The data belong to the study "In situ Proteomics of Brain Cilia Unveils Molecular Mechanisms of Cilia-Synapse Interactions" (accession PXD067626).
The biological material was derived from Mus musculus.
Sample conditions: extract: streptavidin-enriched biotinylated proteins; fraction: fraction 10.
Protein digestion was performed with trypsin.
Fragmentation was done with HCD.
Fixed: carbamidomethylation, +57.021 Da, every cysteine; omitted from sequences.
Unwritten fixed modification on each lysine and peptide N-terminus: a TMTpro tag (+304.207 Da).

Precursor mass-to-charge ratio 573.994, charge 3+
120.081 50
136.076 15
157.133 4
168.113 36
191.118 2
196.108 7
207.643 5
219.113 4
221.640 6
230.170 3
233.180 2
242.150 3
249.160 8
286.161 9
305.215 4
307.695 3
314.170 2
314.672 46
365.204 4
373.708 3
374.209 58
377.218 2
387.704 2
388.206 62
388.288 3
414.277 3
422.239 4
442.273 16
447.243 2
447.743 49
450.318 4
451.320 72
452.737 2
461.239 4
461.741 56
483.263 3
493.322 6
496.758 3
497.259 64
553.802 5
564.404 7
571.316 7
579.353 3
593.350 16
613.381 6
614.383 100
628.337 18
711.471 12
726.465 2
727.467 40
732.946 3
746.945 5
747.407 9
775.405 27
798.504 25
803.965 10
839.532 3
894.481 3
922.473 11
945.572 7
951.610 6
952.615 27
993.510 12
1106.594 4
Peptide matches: {"HEGFFALYK": 0.99}
Mods: only the fixed ones | Measured neutral mass: 1718.960 Da
Assignments:
451.320 → y1
614.383 → y2
307.695 → y2²⁺
727.467 → y3
798.504 → y4
945.572 → y5
442.273 → b1
221.640 → b1²⁺
571.316 → b2
286.161 → b2²⁺
628.337 → b3
314.672 → b3²⁺
775.405 → b4
388.206 → b4²⁺
922.473 → b5
461.741 → b5²⁺
993.510 → b6
497.259 → b6²⁺
1106.594 → b7
553.802 → b7²⁺
452.737 → b5-H2O²⁺
414.277 → a1
747.407 → a4
894.481 → a5
191.118 → internal FA-CO
219.113 → internal FA
120.081 → imm. F
136.076 → imm. Y
305.215 → intact tag